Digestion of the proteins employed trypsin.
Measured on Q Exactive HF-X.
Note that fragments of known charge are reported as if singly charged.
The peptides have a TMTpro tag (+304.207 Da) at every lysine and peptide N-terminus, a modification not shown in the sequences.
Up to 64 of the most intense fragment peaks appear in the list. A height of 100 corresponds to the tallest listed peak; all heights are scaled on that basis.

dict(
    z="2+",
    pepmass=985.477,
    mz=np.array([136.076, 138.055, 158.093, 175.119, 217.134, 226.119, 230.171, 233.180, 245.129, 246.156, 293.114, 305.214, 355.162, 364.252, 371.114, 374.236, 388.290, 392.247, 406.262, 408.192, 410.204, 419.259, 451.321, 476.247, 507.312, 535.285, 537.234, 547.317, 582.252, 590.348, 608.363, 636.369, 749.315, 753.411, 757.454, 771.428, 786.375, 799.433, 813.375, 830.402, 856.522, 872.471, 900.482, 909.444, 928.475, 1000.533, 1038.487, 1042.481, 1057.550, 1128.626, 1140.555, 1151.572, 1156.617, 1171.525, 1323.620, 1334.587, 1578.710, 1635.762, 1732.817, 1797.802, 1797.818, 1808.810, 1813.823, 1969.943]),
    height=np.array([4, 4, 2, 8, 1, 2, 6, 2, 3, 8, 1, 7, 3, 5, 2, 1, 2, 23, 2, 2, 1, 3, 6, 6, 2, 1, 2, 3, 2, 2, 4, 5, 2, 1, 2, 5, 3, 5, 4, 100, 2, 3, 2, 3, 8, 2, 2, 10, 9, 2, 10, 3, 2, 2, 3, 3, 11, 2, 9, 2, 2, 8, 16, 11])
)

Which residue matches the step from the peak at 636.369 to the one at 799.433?
Observed 163.064, residue mass 163.063, matched to tyrosine (Y).

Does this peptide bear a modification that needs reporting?
No reportable modification.

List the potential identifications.
SPFYEPDPQETEAR (firm, 99%)

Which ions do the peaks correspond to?
y1	175.119
y2	246.156
y4	476.247
y7	830.402
y9	1042.481
y10	1171.525
y11	1334.587
y13	1578.710
b1	392.247
b3	636.369
b4	799.433
b5	928.475
b7	1140.555
y1-NH3	158.093
y7-NH3	813.375
a1	364.252
a5	900.482
precursor	1969.943
internal PF-CO	217.134
internal PQ	226.119
internal PF	245.129
internal YE	293.114
internal PQE	355.162
internal PFY	408.192
internal PFYE	537.234
internal PFYEPD	749.315
imm(Y)	136.076
intact tag	305.214

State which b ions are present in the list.
b1, b3, b4, b5 and b7.

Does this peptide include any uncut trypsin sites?
Count: 0.

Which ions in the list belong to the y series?
y1, y2, y4, y7, y9, y10, y11 and y13.

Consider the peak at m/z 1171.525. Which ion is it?
m/z 1171.525 is assigned as y10, that is, the last 10 residues (EPDPQETEAR), charge 1+.